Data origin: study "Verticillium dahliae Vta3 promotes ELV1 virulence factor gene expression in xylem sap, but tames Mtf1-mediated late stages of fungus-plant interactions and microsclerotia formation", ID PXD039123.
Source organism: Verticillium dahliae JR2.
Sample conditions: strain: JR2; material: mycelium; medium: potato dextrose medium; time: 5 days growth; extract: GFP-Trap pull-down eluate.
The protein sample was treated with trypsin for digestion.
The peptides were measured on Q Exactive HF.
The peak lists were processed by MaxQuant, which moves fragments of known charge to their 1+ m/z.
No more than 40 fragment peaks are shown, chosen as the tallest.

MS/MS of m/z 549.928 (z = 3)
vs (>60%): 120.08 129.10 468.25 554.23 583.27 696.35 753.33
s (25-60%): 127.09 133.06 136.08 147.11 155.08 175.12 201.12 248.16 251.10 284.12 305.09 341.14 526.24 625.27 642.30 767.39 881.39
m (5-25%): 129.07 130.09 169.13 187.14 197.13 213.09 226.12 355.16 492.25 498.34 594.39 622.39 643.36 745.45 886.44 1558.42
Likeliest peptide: (pyro)-QGTFHAQQAIDYGTK
Estimated probability: 0.99
Share of listed intensity explained: 58%
Taxon: Verticillium dahliae
Measured neutral mass: 1646.762 Da
Residues the ladder does not order: Q1-H5, Y12-G13
Matched peaks:
m/z 129.10: y1-18
m/z 468.25: y4
m/z 583.27: y5
m/z 120.08: imm(F)
m/z 696.35: y6
m/z 753.33: b7
m/z 554.23: b5
m/z 136.08: imm(Y)
m/z 625.27: b6
m/z 881.39: b8
m/z 767.39: y7
m/z 526.24: a5
m/z 147.11: y1
m/z 248.16: y2
m/z 130.09: y1-17